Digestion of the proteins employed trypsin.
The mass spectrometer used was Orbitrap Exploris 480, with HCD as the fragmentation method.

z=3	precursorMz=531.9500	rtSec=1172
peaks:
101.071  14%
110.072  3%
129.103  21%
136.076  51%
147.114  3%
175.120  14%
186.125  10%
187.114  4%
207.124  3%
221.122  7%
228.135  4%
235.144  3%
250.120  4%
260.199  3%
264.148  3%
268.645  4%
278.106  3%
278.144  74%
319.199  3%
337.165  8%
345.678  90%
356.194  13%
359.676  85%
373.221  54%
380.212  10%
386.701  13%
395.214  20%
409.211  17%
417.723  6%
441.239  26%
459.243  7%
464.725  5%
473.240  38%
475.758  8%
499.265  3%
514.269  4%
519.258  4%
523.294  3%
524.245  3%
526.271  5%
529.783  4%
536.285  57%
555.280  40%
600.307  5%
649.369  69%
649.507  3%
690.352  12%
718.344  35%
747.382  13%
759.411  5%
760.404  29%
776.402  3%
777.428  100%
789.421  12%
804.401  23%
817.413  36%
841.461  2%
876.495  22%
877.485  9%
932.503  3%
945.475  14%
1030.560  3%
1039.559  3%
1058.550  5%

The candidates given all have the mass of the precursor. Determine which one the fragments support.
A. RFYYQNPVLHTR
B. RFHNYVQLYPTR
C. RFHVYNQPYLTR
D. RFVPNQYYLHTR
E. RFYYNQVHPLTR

B
Count the b and y ions that match: 1 for A, 21 for B, 9 for C, 1 for D and 1 for E.

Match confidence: 0.99
Marked peaks: 175.120 is y(1), 373.221 is y(3), 187.114 is y(3)++, 536.285 is y(4), 268.645 is y(4)++, 649.369 is y(5), 777.428 is y(6), 876.495 is y(7), 1039.559 is y(8), 441.239 is b(3), 221.122 is b(3)++, 555.280 is b(4), 278.144 is b(4)++, 718.344 is b(5), 359.676 is b(5)++, 817.413 is b(6), 409.211 is b(6)++, 945.475 is b(7), 473.240 is b(7)++, 1058.550 is b(8), 529.783 is b(8)++, 356.194 is y(3)-NH3, 519.258 is y(4)-NH3, 759.411 is y(6)-H2O, 760.404 is y(6)-NH3, 380.212 is y(6)-H2O++, 464.725 is b(7)-NH3++, 690.352 is a(5), 789.421 is a(6), 1030.560 is a(8), 526.271 is prec-NH3+++, 228.135 is internal VQ, 101.071 is immonium Q, 110.072 is immonium H, 136.076 is immonium Y
Another precursor seems to contribute: GLRGDTFGKI/2 at m/z 532.30, with 260.199 is y(2), 499.265 is b(5), 747.382 is b(7), 804.401 is b(8), 932.503 is b(9)